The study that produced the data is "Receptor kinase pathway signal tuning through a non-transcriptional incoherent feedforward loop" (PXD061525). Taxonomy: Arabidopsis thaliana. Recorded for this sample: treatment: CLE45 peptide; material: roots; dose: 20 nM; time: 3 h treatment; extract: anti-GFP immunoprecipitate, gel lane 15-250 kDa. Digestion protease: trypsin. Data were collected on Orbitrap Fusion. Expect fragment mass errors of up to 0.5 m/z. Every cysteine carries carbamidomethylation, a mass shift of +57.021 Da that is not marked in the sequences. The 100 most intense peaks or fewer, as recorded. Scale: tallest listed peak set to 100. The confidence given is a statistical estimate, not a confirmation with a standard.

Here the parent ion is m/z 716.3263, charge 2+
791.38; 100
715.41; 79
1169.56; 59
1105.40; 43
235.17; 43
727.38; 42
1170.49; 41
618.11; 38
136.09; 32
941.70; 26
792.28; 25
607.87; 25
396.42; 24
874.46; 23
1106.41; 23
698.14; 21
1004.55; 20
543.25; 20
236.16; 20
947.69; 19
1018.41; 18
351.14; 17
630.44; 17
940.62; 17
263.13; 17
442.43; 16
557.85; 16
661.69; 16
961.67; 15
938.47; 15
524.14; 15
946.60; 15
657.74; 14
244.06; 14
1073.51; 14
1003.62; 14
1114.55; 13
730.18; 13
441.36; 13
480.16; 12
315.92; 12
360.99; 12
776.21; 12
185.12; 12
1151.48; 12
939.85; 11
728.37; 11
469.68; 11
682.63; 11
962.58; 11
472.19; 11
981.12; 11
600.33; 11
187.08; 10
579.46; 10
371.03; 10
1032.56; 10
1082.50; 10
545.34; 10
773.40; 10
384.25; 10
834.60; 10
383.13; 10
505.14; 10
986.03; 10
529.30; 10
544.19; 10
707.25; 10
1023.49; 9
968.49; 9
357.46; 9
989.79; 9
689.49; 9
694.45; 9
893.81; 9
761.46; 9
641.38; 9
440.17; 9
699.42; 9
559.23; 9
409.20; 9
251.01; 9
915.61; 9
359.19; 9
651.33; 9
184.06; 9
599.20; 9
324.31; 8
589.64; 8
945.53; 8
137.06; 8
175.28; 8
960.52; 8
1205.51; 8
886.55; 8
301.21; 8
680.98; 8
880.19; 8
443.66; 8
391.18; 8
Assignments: 136.09: immonium Y, 187.08: y_2-17, 235.17: a_2, 263.13: b_2, 351.14: y_3, 396.42: y_7(2+), 480.16: y_4, 579.46: y_5, 641.38: b_6, 694.45: y_6, 707.25: parent-18(2+), 791.38: y_7, 792.28: y_7+i, 938.47: y_8, 1082.50: y_10, 1169.56: y_11, 1170.49: y_11+i
Suggested sequence: VYSGSFPDVEM(+15.99)GK (confidence 0.99)
Modified residues: oxidation on M11 | Error: -0.5 ppm | Intensity explained: 28% | Bond coverage: 8 of 12 | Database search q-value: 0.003